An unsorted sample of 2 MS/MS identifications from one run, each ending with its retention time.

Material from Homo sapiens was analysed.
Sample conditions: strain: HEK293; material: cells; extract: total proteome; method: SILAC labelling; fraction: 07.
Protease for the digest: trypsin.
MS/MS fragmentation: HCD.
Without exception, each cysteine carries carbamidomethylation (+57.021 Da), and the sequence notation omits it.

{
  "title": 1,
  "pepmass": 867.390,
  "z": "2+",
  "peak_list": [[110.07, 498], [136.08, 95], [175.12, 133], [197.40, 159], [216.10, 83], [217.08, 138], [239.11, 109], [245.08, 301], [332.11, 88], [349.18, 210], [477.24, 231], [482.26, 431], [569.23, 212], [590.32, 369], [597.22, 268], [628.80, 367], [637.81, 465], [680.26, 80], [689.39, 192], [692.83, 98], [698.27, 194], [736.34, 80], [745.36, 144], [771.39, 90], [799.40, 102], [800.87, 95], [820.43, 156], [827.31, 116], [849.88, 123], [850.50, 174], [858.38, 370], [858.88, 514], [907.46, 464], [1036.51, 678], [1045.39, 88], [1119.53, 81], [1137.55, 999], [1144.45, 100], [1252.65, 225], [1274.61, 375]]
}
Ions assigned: 175.12 (y1 +R) | 349.18 (y3 +SS) | 477.24 (y4 +Q) | 590.32 (y5 +L) | 689.39 (y6 +V) | 820.43 (y7 +M) | 907.46 (y8 +S) | 1036.51 (y9 +E) | 1137.55 (y10 +T) | 1274.61 (y11 +H) | 637.81 (y11^2) | 745.36 (y13^2 +SQ) | 245.08 (b2 +DE) | 332.11 (b3 +S) | 597.22 (b5 +QH) | 698.27 (b6 +T) | 1045.39 (b9 +ESM) | 1144.45 (b10 +V) | 628.80 (y11-H2O^2) | 692.83 (y12-H2O^2) | 800.87 (y14-H2O^2) | 680.26 (b6-H2O) | 217.08 (a2) | 569.23 (a5) | 858.38 (prec-H2O^2) | 858.88 (prec-NH3^2) | 216.10 (internal-SQ) | 239.11 (internal-HT) | 110.07 (imm(H))
ID: DESQHTESMVLQSSR 99%
RT (min): 26.9

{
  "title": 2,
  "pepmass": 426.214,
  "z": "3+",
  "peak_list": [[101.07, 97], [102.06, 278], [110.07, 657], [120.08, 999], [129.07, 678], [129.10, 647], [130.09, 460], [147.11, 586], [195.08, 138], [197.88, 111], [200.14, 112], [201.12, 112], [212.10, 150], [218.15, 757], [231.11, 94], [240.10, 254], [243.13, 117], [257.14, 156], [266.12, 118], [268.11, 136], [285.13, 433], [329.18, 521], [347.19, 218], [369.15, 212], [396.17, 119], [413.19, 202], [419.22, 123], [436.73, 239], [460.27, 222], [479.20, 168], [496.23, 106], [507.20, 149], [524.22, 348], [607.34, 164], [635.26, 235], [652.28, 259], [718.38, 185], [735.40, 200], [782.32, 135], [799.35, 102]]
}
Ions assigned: 147.11 (y1 +K) | 218.15 (y2 +A) | 347.19 (y3 +E) | 460.27 (y4 +L) | 607.34 (y5 +F) | 735.40 (y6 +Q) | 436.73 (y7^2 +H) | 129.10 (y1-H2O) | 130.09 (y1-NH3) | 200.14 (y2-H2O) | 201.12 (y2-NH3) | 329.18 (y3-H2O) | 718.38 (y6-NH3) | 240.10 (b2-H2O) | 524.22 (b4-H2O) | 652.28 (b5-H2O) | 799.35 (b6-H2O) | 102.06 (a1) | 243.13 (internal-LE) | 257.14 (internal-FH-CO) | 266.12 (internal-HQ) | 285.13 (internal-FH) | 413.19 (internal-QFH) | 101.07 (imm(Q)) | 110.07 (imm(H)) | 120.08 (imm(F))
ID: EQFHQFLEAK 99%
RT (min): 33.0